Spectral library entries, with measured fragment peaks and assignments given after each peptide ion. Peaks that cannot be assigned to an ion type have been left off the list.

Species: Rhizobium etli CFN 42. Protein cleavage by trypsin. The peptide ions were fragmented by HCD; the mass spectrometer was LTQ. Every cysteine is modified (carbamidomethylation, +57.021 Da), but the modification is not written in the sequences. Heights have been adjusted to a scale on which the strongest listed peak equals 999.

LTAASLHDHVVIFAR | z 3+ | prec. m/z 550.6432
110.072	182	Imm-H
120.081	86	Imm-F
175.120	197	y1
187.145	409	a2
197.129	189	b2-H2O
215.140	224	b2
268.166	276	b3-H2O
393.227	96	y3
506.311	145	y4
547.300	302	y9++
603.840	99	y10++
605.378	276	y5
647.358	303	y11++
682.876	424	y12++
704.447	118	y6
718.394	999	y13++
768.919	579	y14++
841.505	309	y7
956.534	298	y8
1093.591	192	y9
Assignment confidence: very high

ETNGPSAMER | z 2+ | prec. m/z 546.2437
172.072	63	int(NG)
175.119	319	y1
185.093	260	int(PS)
203.103	161	a2
213.088	193	b2-H2O
216.098	35	int(TN)
231.098	116	b2
304.162	230	y2
327.131	175	b3-H2O
345.666	400	y6++
374.177	81	y7++
384.152	282	b4-H2O
418.174	44	y3-NH3
422.194	73	y8-H2O++
435.203	650	y3
506.241	537	y4
575.262	63	y5-H2O
576.244	35	y5-NH3
593.272	426	y5
672.315	35	y6-H2O
690.325	999	y6
747.347	841	y7
844.363	134	y8-NH3
861.390	700	y8
Assignment confidence: very high

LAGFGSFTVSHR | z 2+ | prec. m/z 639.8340
120.081	427	Imm-F
157.134	420	a2
175.119	999	y1
185.129	439	b2
242.150	469	b3
399.210	311	y3
498.279	187	y4
547.775	318	y10++
583.291	273	y11++
599.330	349	y5
746.396	438	y6
833.427	448	y7
890.457	875	y8
949.490	194	b10-H2O
1165.581	189	y11
Assignment confidence: very high